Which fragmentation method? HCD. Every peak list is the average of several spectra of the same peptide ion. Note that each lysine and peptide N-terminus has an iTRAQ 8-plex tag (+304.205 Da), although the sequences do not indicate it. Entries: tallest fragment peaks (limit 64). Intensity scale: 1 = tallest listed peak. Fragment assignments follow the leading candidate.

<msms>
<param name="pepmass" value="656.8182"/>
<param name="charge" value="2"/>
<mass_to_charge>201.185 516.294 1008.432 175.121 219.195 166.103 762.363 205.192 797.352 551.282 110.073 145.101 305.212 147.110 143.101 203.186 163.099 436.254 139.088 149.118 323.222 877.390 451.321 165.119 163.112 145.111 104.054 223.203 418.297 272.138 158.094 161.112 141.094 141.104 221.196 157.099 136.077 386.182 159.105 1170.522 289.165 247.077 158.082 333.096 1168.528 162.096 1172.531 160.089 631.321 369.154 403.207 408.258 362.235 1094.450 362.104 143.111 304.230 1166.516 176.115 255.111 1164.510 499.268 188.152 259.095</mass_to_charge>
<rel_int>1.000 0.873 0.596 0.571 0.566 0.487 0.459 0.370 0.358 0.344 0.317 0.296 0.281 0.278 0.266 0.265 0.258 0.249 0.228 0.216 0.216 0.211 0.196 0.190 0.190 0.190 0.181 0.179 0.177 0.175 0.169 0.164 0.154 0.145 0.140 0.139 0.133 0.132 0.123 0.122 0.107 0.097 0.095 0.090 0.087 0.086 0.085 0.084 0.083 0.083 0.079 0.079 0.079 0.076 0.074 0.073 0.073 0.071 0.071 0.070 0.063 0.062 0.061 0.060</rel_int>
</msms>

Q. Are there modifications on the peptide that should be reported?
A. No modifications to list.

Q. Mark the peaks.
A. 175.121 = y1 +R; 289.165 = y2 +N; 403.207 = y3 +N; 516.294 = y4 +L; 631.321 = y5 +D; 762.363 = y6 +M; 877.390 = y7 +D; 436.254 = b1 +M; 551.282 = b2 +D; 797.352 = b4 +MD; 158.094 = y1-NH3; 272.138 = y2-NH3; 386.182 = y3-NH3; 499.268 = y4-NH3; 408.258 = a1; 362.104 = DMD internal; 104.054 = imm. M; 305.212 = whole tag

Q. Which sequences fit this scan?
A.
- MDMDLNNR (99%)

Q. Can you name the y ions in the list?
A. y1, y2, y3, y4, y5, y6 and y7.

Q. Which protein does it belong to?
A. Putative double-stranded DNA mimic protein YciU (yciU, P0A8L7), residues 1 to 8.